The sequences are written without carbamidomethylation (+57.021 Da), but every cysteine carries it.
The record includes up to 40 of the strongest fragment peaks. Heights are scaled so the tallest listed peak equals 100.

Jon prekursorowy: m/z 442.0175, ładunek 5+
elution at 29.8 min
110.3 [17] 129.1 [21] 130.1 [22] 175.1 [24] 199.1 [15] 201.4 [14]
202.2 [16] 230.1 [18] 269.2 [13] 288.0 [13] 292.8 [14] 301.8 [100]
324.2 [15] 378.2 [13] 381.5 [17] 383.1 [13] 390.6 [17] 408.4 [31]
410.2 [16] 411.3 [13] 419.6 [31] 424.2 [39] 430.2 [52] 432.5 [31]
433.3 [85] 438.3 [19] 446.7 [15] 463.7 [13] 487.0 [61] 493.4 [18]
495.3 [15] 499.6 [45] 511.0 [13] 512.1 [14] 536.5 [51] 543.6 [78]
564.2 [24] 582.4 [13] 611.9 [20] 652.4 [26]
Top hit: GGHGEGSESADHLIAADGTLRR - almost certain
Modified residues: none | Formula: C89H144N32O34 | Monoisotopic mass: 2205.0523 Da | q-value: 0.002 | Measured neutral mass: 2205.051 Da | Stretches of unproven order: G1-E5, S7-E8, S9-D11, A15-D17, G18-R21
Identified fragments: 175.1 -> y1 | 301.8 -> y5^2+ | 430.2 -> y8^2+ | 487.0 -> y9^2+ | 543.6 -> y10^2+ | 611.9 -> y11^2+ | 408.4 -> y11^3+ | 499.6 -> y14^3+ | 438.3 -> b5 | 495.3 -> b6 | 564.2 -> b7-H2O | 410.2 -> a5 | 582.4 -> b7 or b19-H2O^3+

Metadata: The sample material stems from Methylorubrum extorquens PA1. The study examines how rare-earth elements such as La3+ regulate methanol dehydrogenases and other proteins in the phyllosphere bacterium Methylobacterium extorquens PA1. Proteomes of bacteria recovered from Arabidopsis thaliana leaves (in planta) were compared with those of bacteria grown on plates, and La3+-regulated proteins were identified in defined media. Cleavage enzyme: trypsin. Fragment spectra were generated by HCD and measured on Orbitrap Fusion. Fragments were measured at unit resolution, so match them within 0.5 m/z.